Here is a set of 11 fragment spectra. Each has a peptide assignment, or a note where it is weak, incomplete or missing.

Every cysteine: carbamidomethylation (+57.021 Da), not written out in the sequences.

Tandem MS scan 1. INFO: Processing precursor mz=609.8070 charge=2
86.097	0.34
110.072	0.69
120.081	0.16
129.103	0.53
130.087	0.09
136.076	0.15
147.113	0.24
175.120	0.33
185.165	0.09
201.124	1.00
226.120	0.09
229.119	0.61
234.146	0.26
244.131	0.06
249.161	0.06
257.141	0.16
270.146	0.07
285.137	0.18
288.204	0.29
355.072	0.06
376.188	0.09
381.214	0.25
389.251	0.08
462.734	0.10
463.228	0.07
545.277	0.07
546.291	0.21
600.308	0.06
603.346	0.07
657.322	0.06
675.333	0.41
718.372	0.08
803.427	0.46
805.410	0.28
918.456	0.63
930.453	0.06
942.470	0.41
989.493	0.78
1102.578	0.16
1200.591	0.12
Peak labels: 175.12 y1; 288.20 y2; 389.25 y3; 603.35 y5; 718.37 y6; 805.41 y7; 942.47 y8; 462.73 y8-H2O^2+; 463.23 y8-NH3^2+; 249.16 a2; 86.10 imm L/I; 110.07 imm H; 136.08 imm Y
Putative peptide: YLHSDVDTLR
Conf.: 0.95
Alternative assignments: nothing close
PTMs: none | Monoisotopic mass: 1217.6041 Da
Probable co-eluting peptide: DLADKEEELR, charge 2, m/z 609.30; its peaks: 229.12 b2; 546.29 y4; 675.33 y5; 803.43 y6; 918.46 y7; 989.49 y8; 1102.58 y9

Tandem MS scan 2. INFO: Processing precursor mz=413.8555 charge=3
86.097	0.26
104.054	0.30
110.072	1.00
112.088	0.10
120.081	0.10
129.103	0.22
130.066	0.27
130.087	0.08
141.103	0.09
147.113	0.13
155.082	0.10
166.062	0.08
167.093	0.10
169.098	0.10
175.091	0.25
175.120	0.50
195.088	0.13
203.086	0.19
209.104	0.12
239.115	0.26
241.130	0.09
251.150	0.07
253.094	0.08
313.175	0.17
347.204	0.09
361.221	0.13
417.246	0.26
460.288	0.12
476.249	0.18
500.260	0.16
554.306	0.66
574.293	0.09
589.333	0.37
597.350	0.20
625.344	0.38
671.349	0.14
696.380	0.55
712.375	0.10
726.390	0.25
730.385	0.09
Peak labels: 175.12 y1; 500.26 y4; 110.07 imm H; 112.09 imm R-NH3
Putative peptide: EAHDWTSTHR
Conf.: 0.60
Alternative assignments: nothing close

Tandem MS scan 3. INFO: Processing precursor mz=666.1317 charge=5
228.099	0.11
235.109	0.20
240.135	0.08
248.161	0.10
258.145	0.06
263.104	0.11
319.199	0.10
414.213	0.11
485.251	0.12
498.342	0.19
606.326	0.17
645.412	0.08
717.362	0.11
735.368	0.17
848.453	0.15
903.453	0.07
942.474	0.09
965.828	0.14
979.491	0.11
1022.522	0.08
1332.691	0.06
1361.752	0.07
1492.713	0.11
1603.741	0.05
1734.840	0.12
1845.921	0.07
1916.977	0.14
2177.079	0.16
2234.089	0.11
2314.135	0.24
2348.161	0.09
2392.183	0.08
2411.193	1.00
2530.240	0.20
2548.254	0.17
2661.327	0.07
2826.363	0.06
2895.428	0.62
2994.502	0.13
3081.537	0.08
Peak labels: 248.16 y2; 319.20 y3; 606.33 y5; 735.37 y6; 848.45 y7; 979.49 y8; 2177.08 y19; 2314.14 y20; 2411.19 y21; 2548.25 y22; 2661.33 y23; 2895.43 y25; 2994.50 y26; 3081.54 y27; 2348.16 b22; 717.36 y6-H2O; 2530.24 y22-H2O; 228.10 b3-H2O; 235.11 internal AY; 240.14 internal ASV-H2O; 258.15 internal ASV; 414.21 internal YLH; 485.25 internal AYLH
Putative peptide: SSASVAYLHPHMEAGDRPNLTLMLETWATK
Conf.: 0.99
Alternative assignments: nothing close
PTMs: none | Monoisotopic mass: 3325.6224 Da

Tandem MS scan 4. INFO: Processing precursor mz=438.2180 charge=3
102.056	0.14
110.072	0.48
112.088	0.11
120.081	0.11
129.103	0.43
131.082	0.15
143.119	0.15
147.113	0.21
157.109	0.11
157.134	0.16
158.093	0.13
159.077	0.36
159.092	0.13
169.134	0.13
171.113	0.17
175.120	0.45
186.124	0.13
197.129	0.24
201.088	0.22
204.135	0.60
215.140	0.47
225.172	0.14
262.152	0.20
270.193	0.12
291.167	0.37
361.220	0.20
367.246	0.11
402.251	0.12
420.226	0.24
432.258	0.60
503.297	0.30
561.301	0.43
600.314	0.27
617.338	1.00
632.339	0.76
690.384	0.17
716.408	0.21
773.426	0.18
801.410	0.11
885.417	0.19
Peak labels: 175.12 y1; 885.42 y8; 171.11 b2; 157.11 y1-H2O; 158.09 y1-NH3; 143.12 a2; 102.06 imm E; 110.07 imm H; 112.09 imm R-NH3; 159.09 imm W
Putative peptide: VAAWSAQEHTGR
Conf.: 0.90
Alternative assignments: nothing close
PTMs: none | Monoisotopic mass: 1311.6320 Da

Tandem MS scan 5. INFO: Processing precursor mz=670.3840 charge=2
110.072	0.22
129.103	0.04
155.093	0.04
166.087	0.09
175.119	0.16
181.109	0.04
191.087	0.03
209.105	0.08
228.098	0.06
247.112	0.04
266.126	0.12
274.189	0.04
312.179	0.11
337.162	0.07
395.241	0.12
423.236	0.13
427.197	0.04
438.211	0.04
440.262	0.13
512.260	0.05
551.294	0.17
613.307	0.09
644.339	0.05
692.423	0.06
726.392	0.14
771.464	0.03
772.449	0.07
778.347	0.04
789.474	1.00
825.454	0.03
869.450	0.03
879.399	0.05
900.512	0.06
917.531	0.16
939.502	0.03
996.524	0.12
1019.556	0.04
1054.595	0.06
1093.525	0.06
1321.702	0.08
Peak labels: 175.12 y1; 312.18 y2; 692.42 y6; 789.47 y7; 395.24 y7^2+; 917.53 y8; 1054.60 y9; 423.24 b4; 551.29 b5; 772.45 y7-NH3; 900.51 y8-NH3; 181.11 internal AH-CO; 209.11 internal AH; 266.13 internal HQ; 337.16 internal AHQ; 438.21 internal TAHQ; 110.07 imm H
Putative peptide: LTAHQPPGLLHR
Conf.: 0.99
Alternative assignments: nothing close
PTMs: none | Monoisotopic mass: 1338.7521 Da

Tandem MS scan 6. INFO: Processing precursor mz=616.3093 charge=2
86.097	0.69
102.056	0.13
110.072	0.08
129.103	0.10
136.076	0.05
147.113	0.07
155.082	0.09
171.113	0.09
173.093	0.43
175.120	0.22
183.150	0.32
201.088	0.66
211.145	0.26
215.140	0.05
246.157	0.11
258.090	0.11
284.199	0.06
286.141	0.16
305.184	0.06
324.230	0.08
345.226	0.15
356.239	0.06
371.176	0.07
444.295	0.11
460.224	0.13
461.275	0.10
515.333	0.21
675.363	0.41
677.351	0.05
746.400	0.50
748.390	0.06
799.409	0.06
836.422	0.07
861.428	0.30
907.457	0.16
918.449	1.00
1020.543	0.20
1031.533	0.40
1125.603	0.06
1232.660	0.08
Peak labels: 175.12 y1; 246.16 y2; 345.23 y3; 444.30 y4; 515.33 y5; 675.36 y6; 746.40 y7; 861.43 y8; 918.45 y9; 1031.53 y10; 201.09 b2; 173.09 a2; 171.11 internal LG; 286.14 internal LGD; 86.10 imm L/I; 102.06 imm E
Putative peptide: AELGDACAVVAR
Conf.: 0.99
Alternative assignments: nothing close
PTMs: only the fixed ones | Monoisotopic mass: 1230.6027 Da

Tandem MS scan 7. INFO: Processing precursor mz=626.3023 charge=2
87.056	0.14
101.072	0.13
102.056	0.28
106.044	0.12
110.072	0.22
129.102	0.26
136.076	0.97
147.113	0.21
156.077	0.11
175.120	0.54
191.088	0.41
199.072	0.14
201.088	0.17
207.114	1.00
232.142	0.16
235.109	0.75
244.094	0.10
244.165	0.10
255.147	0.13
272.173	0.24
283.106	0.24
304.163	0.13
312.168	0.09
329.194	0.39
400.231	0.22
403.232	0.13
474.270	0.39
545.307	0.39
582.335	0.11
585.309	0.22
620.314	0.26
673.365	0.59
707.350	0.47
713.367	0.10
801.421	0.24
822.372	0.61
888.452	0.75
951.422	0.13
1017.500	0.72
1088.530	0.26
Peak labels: 175.12 y1; 304.16 y2; 403.23 y3; 474.27 y4; 545.31 y5; 673.37 y6; 801.42 y7; 888.45 y8; 1017.50 y9; 1088.53 y10; 235.11 b2; 207.11 a2; 201.09 internal AE; 101.07 imm Q; 102.06 imm E; 136.08 imm Y
Putative peptide: YAESQQAAVER
Conf.: 0.99
Alternative assignments: nothing close
PTMs: none | Monoisotopic mass: 1250.5891 Da

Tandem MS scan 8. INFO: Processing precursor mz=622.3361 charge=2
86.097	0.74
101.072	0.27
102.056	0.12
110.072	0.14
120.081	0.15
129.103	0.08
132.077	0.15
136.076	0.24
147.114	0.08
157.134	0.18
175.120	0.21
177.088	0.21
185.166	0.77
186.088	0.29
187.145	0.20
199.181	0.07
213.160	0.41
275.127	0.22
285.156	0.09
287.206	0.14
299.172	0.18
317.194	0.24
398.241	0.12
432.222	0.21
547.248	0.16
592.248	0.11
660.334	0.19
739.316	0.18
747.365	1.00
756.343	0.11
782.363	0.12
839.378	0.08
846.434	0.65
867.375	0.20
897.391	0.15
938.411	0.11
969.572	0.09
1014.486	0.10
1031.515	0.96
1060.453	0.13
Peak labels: 175.12 y1; 317.19 y3; 432.22 y4; 547.25 y5; 660.33 y6; 747.37 y7; 846.43 y8; 1031.52 y10; 213.16 b2; 398.24 b4; 1014.49 y10-NH3; 185.17 a2; 186.09 internal GQ; 285.16 internal GQV; 299.17 internal LGQ; 86.10 imm L/I; 101.07 imm Q
Putative peptide: VLGQVSLDDAAR
Conf.: 0.99
Alternative assignments: nothing close
PTMs: none | Monoisotopic mass: 1242.6568 Da

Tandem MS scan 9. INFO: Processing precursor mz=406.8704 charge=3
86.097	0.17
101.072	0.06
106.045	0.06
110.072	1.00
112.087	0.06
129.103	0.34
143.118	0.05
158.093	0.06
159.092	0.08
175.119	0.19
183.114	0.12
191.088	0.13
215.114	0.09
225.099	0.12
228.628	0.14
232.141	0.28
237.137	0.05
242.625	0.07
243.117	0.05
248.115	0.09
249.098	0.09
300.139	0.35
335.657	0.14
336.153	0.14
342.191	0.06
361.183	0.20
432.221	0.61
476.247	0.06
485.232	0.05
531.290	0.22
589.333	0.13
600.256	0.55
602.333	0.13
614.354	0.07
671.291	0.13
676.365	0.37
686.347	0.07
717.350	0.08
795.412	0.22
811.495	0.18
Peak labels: 175.12 y1; 232.14 y2; 361.18 y3; 432.22 y4; 531.29 y5; 602.33 y6; 717.35 y7; 158.09 y1-NH3; 215.11 y2-NH3; 248.12 b2-H2O; 249.10 b2-NH3; 485.23 b4-NH3; 242.63 b4-H2O^2+; 243.12 b4-NH3^2+; 600.26 b5-NH3; 300.14 b5-H2O^2+; 671.29 b6-NH3; 335.66 b6-H2O^2+; 336.15 b6-NH3^2+; 101.07 a1; 237.14 internal HV; 110.07 imm H; 112.09 imm R-NH3
Putative peptide: QHVHDAVAEGR
Conf.: 0.99
Alternative assignments: nothing close
PTMs: none | Monoisotopic mass: 1217.5901 Da

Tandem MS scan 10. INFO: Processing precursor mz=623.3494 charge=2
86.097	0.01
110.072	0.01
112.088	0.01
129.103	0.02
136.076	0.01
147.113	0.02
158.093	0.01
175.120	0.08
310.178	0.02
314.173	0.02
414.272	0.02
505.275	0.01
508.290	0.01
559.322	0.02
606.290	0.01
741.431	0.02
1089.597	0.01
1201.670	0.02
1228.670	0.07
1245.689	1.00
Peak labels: 175.12 y1; 505.28 y5; 1089.60 y11; 741.43 b7; 158.09 y1-NH3; 1245.69 prec; 86.10 imm L/I; 112.09 imm R-NH3
Putative peptide: RAVATLEASTAR
Conf.: 0.90
Alternative assignments: nothing close
PTMs: none | Monoisotopic mass: 1244.6837 Da

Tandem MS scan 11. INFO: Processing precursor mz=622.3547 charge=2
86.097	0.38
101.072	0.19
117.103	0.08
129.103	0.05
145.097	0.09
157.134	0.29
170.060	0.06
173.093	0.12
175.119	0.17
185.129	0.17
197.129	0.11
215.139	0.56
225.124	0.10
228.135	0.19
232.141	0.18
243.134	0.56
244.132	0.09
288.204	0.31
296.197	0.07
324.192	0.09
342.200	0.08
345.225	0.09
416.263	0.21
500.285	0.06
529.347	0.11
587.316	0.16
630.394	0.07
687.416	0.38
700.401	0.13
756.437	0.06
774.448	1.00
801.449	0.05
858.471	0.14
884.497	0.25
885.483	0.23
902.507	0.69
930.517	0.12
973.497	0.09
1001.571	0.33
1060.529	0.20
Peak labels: 175.12 y1; 232.14 y2; 345.23 y3; 416.26 y4; 529.35 y5; 630.39 y6; 687.42 y7; 774.45 y8; 902.51 y9; 1001.57 y10; 243.13 b2; 342.20 b3; 756.44 y8-H2O; 884.50 y9-H2O; 885.48 y9-NH3; 225.12 b2-H2O; 324.19 b3-H2O; 215.14 a2; 157.13 internal IA-CO; 185.13 internal IA; 228.14 internal VQ; 86.10 imm L/I; 101.07 imm Q
Putative peptide: ELVQSGTIAIGR
Conf.: 0.99
Alternative assignments: nothing close
PTMs: none | Monoisotopic mass: 1242.6932 Da

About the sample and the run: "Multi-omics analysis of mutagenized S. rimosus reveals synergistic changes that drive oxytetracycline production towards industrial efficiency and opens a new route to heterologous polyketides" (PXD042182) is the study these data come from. The biological material was derived from Streptomyces rimosus subsp. rimosus. Protease: trypsin. For these measurements the instrument was Q Exactive HF. Fragments with a clear isotope pattern were recalculated as singly charged ions.